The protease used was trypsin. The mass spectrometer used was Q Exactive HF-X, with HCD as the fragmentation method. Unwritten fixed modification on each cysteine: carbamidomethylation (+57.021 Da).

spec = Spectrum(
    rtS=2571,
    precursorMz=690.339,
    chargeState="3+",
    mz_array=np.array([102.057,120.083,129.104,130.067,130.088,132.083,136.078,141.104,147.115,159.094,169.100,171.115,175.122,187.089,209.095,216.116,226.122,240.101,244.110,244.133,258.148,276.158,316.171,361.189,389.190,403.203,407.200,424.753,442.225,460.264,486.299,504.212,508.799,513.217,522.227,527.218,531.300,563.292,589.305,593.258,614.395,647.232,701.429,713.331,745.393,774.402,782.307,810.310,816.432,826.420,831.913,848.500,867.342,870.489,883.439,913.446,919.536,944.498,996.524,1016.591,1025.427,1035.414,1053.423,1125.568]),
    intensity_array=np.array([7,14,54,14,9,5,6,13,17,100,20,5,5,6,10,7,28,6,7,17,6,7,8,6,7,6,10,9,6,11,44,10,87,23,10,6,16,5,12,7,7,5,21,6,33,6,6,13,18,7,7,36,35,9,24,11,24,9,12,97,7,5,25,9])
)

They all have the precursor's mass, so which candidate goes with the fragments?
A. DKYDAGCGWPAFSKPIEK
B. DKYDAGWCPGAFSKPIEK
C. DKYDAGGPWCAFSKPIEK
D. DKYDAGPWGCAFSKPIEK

Select A (DKYDAGCGWPAFSKPIEK).

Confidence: almost certain, 99%
Fragment assignments:
* 102.06 = E immonium
* 120.08 = F immonium
* 129.10 = y(1)-18
* 130.09 = y(1)-17
* 136.08 = Y immonium
* 141.10 = int. PA-28
* 147.12 = y(1)
* 159.09 = W immonium
* 169.10 = int. PA
* 216.12 = int. GW-28
* 226.12 = b(2)-18
* 244.11 = int. GW
* 244.13 = b(2)
* 258.15 = y(2)-18
* 276.16 = y(2)
* 316.17 = int. PAF
* 389.19 = b(3)-18
* 403.20 = int. PAFS
* 407.20 = b(3)
* 424.75 = y(7)(2+)
* 460.26 = int. FSKP
* 486.30 = y(4)
* 504.21 = b(4)-18
* 508.80 = y(9)(2+)
* 522.23 = b(4)
* 527.22 = b(9)(2+)
* 531.30 = int. PAFSK
* 614.40 = y(5)
* 701.43 = y(6)
* 774.40 = y(14)(2+)
* 831.91 = y(15)(2+)
* 848.50 = y(7)
* 867.34 = b(8)
* 913.45 = y(16)(2+)
* 919.54 = y(8)
* 1016.59 = y(9)
* 1025.43 = a(9)
* 1035.41 = b(9)-18
* 1053.42 = b(9)
Another precursor seems to contribute: RPNTDELGLEQAGVEVGER [z=3] - y(1) 175.12, y(3) 361.19, y(5) 589.31, b(6) 713.33, y(7) 745.39, y(8) 816.43, b(7) 826.42, b(8) 883.44, y(9) 944.50, b(9) 996.52, b(10) 1125.57